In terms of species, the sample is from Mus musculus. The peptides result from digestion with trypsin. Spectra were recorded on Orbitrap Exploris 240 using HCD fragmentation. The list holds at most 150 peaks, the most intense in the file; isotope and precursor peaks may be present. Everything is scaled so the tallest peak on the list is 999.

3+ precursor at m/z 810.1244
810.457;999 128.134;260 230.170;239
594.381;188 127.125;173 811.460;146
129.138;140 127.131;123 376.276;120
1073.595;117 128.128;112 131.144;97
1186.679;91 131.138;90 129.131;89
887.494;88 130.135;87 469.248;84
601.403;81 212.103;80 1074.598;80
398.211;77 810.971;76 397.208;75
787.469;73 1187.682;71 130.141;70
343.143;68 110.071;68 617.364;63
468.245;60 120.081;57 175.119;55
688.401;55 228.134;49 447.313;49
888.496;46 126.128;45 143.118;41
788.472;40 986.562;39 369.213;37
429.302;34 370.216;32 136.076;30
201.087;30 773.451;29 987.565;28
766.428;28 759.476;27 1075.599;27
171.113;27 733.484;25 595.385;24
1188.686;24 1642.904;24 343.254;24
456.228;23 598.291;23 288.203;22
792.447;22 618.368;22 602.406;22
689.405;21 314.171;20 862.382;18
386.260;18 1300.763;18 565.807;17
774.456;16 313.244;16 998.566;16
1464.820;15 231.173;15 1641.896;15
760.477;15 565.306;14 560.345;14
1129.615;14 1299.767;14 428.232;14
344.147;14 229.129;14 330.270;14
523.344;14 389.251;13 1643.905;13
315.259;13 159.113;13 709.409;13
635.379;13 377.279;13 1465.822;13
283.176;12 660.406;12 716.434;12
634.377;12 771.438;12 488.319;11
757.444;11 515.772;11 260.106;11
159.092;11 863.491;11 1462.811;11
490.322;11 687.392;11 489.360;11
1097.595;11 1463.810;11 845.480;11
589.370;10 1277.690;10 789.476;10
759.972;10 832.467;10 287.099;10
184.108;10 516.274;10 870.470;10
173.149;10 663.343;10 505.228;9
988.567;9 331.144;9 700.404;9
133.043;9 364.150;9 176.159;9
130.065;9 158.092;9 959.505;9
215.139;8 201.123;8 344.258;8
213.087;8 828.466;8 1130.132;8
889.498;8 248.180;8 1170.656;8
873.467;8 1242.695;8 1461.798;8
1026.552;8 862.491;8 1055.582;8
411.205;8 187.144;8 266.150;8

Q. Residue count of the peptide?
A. It contains 21 residues.

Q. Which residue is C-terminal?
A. That is arginine (R).

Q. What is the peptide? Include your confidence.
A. VAGMAK(tmt)PNMIISVNGDLVTIR (confidence 99%)

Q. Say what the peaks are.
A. 175.12 = y1, 288.20 = y2, 389.25 = y3, 488.32 = y4, 601.40 = y5, 716.43 = y6, 773.45 = y7, 887.49 = y8, 986.56 = y9, 1073.60 = y10, 1186.68 = y11, 1299.77 = y12, 1641.90 = y15, 171.11 = b2, 228.13 = b3, 787.47 = b6, 998.57 = b8, 1129.62 = b9, 565.31 = b9²⁺, 1242.70 = b10, 771.44 = b13²⁺, 828.47 = b14²⁺, 158.09 = y1-NH3, 870.47 = y8-NH3, 1055.58 = y10-H2O, 143.12 = a2, 759.48 = a6, 260.11 = int. AGM, 287.10 = int. NGD, 331.14 = int. AGMA, 343.14 = int. PNM, 456.23 = int. PNMI, 560.35 = int. MAK(tmt), 617.36 = int. GMAK(tmt), 700.40 = int. K(tmt)PNM, 230.17 = whole tag, 126.13 = tag reporter, 127.13 = tag reporter, 127.13 = tag reporter, 128.13 = tag reporter, 128.13 = tag reporter, 129.13 = tag reporter, 129.14 = tag reporter, 130.14 = tag reporter, 130.14 = tag reporter, 131.14 = tag reporter, 131.14 = tag reporter, 231.17 = whole tag iso1, 344.15 = int. PNM iso1, 565.81 = b9²⁺ iso1, 602.41 = y5 iso1, 618.37 = int. GMAK(tmt) iso1, 760.48 = a6 iso1, 774.46 = y7 iso1, 788.47 = b6 iso1, 789.48 = b6 iso2, 888.50 = y8 iso1, 889.50 = y8 iso2, 987.57 = y9 iso1, 988.57 = y9 iso2, 1074.60 = y10 iso1, 1075.60 = y10 iso2, 1187.68 = y11 iso1, 1188.69 = y11 iso2, 1300.76 = y12 iso1, 1642.90 = y15 iso1, 1643.91 = y15 iso2

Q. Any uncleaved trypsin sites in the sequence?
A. No, none.

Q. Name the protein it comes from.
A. Fatty acid-binding protein, adipocyte (Fabp4, P04117), residues 33 to 53.